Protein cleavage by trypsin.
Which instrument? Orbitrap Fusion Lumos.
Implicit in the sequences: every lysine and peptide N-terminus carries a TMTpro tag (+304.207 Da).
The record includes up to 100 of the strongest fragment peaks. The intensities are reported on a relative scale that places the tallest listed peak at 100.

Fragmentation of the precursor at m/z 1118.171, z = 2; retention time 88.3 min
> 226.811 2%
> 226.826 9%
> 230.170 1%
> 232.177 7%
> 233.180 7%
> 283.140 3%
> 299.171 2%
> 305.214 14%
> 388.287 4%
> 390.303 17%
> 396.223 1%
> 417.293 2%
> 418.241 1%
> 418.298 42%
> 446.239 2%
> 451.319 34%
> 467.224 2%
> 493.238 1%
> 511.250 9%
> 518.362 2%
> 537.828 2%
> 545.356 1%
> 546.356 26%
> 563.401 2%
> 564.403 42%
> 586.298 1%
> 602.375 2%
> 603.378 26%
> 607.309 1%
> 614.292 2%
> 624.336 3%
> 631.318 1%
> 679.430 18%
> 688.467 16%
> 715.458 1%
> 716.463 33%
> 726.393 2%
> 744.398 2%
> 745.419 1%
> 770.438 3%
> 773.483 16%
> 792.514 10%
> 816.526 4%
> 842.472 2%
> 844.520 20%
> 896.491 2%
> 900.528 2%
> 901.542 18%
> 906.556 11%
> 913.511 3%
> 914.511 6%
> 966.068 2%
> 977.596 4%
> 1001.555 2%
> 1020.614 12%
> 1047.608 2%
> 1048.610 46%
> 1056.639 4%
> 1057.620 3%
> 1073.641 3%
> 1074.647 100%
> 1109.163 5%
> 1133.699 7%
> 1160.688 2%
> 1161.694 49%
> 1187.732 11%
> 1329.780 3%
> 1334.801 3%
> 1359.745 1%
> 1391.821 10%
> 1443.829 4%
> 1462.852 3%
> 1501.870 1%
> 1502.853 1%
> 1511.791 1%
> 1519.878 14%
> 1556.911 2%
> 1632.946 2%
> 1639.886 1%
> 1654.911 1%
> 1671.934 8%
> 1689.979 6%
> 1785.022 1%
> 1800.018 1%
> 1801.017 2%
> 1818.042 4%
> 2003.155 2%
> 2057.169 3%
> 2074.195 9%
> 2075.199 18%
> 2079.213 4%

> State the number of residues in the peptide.
Length: 16 residues.

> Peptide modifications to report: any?
None.

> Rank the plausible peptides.
IQGIGAGFIPANLDLK
Confidence in the match: secure
Lower-ranked matches: nothing close

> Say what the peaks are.
| m/z | ion |
|---|---|
| 1074.65 | y(7) |
| 1161.69 | b(9) |
| 1048.61 | b(8) |
| 418.30 | b(1) |
| 564.40 | y(2) |
| 451.32 | y(1) |
| 716.46 | b(4) |
| 546.36 | b(2) |
| 603.38 | b(3) |
| 844.52 | b(6) |
| 901.54 | b(7) |
| 679.43 | y(3) |
| 390.30 | a(1) |
| 773.48 | b(5) |
| 688.47 | a(4) |
| 1519.88 | y(12) |
| 305.21 | tag ion |
| 1020.61 | a(8) |
| 906.56 | y(5) |
| 1187.73 | y(8) |
| 792.51 | y(4) |
| 1391.82 | y(10) |
| 511.25 | internal-PANLD |
| 1671.93 | b(14) |
| 1133.70 | a(9) |
| 1689.98 | y(14) |
| 1109.16 | parent-18^2 |
| 816.53 | a(6) |
| 977.60 | y(6) |
| 1056.64 | y(7)-18 |
| 1443.83 | b(12) |
| 1818.04 | y(15) |
| 1462.85 | y(11) |
| 283.14 | internal-PAN |
| 1334.80 | y(9) |
| 1057.62 | y(7)-17 |
| 1329.78 | b(11) |
| 624.34 | internal-PANLDL |
| 1556.91 | b(13) |
| 1801.02 | y(15)-17 |
| 518.36 | a(2) |
| 299.17 | internal-QGI |
| 1800.02 | y(15)-18 |
| 1785.02 | b(15) |
| 1502.85 | y(12)-17 |
| 1654.91 | b(14)-17 |
| 396.22 | internal-IPAN |
| 1501.87 | y(12)-18 |

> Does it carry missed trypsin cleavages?
There are none.